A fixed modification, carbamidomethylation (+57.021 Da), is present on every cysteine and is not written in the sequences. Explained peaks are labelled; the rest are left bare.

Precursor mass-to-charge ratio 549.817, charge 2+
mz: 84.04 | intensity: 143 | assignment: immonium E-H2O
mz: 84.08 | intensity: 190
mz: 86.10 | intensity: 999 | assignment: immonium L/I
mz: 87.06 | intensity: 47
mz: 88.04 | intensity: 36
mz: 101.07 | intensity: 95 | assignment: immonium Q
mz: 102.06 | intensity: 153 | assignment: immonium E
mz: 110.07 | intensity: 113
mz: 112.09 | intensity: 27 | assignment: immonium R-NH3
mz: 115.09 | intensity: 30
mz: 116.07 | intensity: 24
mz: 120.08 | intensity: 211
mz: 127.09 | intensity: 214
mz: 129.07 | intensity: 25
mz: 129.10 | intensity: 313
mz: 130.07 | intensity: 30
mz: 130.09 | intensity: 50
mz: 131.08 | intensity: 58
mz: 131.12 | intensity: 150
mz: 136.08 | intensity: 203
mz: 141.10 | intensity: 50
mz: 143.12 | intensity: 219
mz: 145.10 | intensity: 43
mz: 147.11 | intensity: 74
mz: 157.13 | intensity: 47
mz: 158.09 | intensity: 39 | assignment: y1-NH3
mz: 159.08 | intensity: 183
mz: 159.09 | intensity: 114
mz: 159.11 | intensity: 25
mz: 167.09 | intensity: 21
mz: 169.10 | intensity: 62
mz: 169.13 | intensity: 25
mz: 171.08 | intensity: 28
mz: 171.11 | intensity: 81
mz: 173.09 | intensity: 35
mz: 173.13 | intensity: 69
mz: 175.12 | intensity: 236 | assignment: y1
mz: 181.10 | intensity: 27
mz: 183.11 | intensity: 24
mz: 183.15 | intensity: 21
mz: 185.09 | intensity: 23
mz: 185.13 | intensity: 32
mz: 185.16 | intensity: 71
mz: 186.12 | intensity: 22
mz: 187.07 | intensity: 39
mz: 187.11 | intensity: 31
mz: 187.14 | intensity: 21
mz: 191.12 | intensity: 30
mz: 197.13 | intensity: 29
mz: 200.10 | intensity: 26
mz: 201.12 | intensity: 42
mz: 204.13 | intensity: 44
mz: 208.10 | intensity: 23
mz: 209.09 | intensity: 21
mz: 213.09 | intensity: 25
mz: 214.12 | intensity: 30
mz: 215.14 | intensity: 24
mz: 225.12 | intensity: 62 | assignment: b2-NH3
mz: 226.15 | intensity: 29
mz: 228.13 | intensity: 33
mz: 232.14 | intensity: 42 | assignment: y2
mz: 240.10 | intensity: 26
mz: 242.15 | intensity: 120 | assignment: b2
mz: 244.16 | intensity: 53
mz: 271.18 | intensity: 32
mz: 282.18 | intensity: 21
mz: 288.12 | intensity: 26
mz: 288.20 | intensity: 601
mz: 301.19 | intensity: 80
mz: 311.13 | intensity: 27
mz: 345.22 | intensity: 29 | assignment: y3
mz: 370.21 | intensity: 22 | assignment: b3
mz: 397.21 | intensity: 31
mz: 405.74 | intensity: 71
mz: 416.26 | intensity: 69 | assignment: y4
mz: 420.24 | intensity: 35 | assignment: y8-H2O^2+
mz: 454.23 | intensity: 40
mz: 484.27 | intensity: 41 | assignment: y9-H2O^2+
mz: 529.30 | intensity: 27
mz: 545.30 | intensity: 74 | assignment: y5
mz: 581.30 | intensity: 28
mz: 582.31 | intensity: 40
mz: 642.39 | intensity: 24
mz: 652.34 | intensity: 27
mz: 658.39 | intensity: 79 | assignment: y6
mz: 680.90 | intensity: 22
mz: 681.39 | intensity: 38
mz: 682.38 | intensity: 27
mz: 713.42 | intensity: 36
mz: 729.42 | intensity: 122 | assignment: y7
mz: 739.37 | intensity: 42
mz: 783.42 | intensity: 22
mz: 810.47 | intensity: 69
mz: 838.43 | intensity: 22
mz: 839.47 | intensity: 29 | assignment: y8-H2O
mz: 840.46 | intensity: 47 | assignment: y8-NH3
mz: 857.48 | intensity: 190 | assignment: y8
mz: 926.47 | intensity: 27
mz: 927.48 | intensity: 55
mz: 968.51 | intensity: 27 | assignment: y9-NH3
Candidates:
* LQQALEALGR [high]
Mods: none
Calculated mass: 1097.6193 Da
Bonds covered: 8 of 9
Protein: Vta1/callose synthase N-terminal domain-containing protein (PHATRDRAFT_47496, B7G3K0)
Residues: 350-359
Protein's organism: Phaeodactylum tricornutum
Observed mass: 1097.619 Da

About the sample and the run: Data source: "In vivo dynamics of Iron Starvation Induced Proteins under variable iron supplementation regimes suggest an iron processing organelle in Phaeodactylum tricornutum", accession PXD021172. This sample is of Phaeodactylum tricornutum origin. Sample conditions: material: cells. Enzyme used for proteolysis: trypsin. The mass spectrometer used for acquisition was Q Exactive Plus.